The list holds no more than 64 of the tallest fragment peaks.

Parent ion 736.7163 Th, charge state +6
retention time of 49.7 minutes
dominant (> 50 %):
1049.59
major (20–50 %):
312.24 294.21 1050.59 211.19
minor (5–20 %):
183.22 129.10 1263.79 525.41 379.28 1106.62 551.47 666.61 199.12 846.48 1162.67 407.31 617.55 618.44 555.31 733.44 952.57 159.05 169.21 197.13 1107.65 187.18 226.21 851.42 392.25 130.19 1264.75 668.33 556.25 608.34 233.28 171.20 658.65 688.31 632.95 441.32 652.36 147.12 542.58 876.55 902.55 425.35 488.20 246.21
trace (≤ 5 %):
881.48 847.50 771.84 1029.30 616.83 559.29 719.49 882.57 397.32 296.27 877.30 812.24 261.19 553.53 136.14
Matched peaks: 147.12 y(1); 246.21 y(2); 733.44 y(6); 846.48 y(7); 1106.62 y(9); 226.21 b(2); 551.47 b(10) 2+; 666.61 b(12) 2+; 129.10 y(1)-H2O; 407.31 b(4)-NH3; 719.49 b(7)-NH3; 136.14 imm(Y); 159.05 imm(W); 847.50 y(7) iso1; 1107.65 y(9) iso1
Call: KPVVLQAHLDMVPQKNNDTVHDFTKDPIQPYIDGEWVK (fairly confident, 90%)
Mods: none
Formula: C200H308N52O59S
Theoretical neutral mass: 4414.2420 Da
Precursor error: +2.7 ppm
Matched intensity: 19%
Cleavages seen: 8 of 37
Species: Escherichia coli

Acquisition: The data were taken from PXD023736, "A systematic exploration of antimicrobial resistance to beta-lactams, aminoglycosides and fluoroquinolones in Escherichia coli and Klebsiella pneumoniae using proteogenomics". Origin (species): Escherichia coli. Recorded for this sample: material: cell pellet; medium: Mueller-Hinton II broth; time: overnight culture. The proteins were cleaved with trypsin. The spectra come from Orbitrap Fusion Lumos, and fragmentation was by HCD. MS2 resolution: low (0.5 m/z tolerance).